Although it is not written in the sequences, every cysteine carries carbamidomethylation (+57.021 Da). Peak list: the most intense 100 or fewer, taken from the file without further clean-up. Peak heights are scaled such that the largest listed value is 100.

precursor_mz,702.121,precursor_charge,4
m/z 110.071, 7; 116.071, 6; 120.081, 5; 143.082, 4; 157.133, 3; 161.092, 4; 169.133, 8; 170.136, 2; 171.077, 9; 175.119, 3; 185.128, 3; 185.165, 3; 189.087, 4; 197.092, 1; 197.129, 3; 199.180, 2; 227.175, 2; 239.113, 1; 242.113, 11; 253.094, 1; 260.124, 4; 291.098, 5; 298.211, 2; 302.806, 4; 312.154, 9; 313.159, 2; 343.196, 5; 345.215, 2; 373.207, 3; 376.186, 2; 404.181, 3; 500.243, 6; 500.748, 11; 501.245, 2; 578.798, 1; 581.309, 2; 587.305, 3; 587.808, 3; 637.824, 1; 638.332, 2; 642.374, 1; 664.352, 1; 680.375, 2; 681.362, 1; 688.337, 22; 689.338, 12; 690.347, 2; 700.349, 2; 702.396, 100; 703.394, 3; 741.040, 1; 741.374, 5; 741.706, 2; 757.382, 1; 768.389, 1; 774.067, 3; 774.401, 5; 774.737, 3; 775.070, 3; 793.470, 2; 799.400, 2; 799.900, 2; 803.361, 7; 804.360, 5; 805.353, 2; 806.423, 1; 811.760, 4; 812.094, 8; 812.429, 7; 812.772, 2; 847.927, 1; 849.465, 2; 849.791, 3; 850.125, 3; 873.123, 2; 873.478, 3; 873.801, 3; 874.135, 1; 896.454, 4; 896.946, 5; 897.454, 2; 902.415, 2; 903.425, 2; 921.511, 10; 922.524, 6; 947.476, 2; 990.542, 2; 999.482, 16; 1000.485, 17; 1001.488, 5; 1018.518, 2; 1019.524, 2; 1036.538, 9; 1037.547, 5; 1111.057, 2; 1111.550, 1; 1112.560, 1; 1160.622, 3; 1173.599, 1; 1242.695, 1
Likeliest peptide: STAILVSWRPPPPETHN(deam)GALVGYSVR - confident, 99%
PTMs: deamidation on N17
Monoisotopic mass: 2804.4610 Da
Intensity explained: 29%
Backbone bonds with an ion: 15 of 25
Neutral mass: 2804.455 Da
Residues the ladder does not order: S1-T2, S7-R9, P12-E14, G18-L20, G22-V25
Peaks accounted for: b(3)-18 (242.113), y(9) (921.511), y(10) (1036.538), b(2)-18 (171.077), y(22)^3+ isotope (812.094), y(22)^3+ 2nd isotope (812.429), imm. H (110.071), y(21)^3+ isotope (774.401), y(10) isotope (1037.547), y(22)^3+ (811.760), a(2) (161.092), b(3) (260.124), b(2) (189.087), y(17)^2+ (896.454), y(21)^3+ (774.067), y(11)^2+ (587.305), b(4) (373.207), y(11)^2+ isotope (587.808), y(21)^3+ 2nd isotope (774.737), y(21)^3+ 3rd isotope (775.070), y(1) (175.119), int(AIL) (298.211), y(6) (680.375), y(15)^2+ isotope (799.900), y(5) (581.309), y(20)^2+ (1111.057), y(23)^3+ (849.465), y(10)-18 (1018.518), y(10)-18 isotope (1019.524), y(15)^2+ (799.400), y(24)^3+ (873.123), a(4) (345.215), y(12)^2+ (637.824), y(20)^3+ (741.040), y(20)^2+ isotope (1111.550), y(16)^2+ (847.927), y(11)-17^2+ (578.798), y(11) (1173.599)

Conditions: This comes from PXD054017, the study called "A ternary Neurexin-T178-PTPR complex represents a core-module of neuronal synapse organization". Species in the dataset: Mus musculus and Rattus norvegicus. The digestion used trypsin.